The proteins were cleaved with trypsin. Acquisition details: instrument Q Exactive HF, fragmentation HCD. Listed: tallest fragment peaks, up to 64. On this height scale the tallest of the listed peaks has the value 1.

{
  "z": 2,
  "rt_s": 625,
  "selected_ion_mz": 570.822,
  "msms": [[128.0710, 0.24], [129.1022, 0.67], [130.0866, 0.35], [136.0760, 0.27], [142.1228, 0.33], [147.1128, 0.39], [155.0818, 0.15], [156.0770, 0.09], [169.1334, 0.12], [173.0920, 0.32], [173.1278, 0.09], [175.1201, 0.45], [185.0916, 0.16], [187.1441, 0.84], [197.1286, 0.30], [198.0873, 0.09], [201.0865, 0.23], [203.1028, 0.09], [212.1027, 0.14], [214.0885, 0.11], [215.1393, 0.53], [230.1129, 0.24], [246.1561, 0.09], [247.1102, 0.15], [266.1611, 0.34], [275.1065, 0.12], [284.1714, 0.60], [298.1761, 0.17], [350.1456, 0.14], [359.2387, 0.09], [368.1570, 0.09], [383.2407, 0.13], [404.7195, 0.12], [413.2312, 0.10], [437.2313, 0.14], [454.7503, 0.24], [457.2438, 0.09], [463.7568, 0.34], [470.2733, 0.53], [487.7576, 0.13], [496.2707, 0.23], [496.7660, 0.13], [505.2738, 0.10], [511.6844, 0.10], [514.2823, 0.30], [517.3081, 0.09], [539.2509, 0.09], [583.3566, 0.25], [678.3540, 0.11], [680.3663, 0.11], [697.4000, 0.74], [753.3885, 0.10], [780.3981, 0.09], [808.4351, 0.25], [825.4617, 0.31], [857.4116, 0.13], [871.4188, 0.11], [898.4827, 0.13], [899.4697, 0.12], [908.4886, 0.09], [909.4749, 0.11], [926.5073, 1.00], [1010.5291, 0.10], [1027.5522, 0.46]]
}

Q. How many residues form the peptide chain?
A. The peptide is 10 residues long.

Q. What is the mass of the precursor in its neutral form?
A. 1139.629 Da. Working: subtract the proton mass 1.00728 from the m/z, then multiply by 2.

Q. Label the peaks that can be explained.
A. 147.1128 [y1 +K], 284.1714 [y2 +H], 383.2407 [y3 +V], 470.2733 [y4 +S], 583.3566 [y5 +L], 697.4000 [y6 +N], 825.4617 [y7 +Q], 413.2312 [y7++], 926.5073 [y8 +T], 463.7568 [y8++], 1027.5522 [y9 +T], 514.2823 [y9++], 215.1393 [b2 +IT], 129.1022 [y1-H2O], 130.0866 [y1-NH3], 266.1611 [y2-H2O], 808.4351 [y7-NH3], 404.7195 [y7-NH3++], 908.4886 [y8-H2O], 909.4749 [y8-NH3], 454.7503 [y8-H2O++], 1010.5291 [y9-NH3], 505.2738 [y9-H2O++], 197.1286 [b2-H2O], 298.1761 [b3-H2O], 187.1441 [a2], 185.0916 [int TT-H2O], 203.1028 [int TT], 212.1027 [int TQ-H2O], 230.1129 [int TQ], 457.2438 [int TQNL]

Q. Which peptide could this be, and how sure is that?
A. ITTQNLSVHK [very strong]

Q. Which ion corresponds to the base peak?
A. The signal at m/z 926.5073 corresponds to y8, namely the last 8 residues (TQNLSVHK), charge 1+.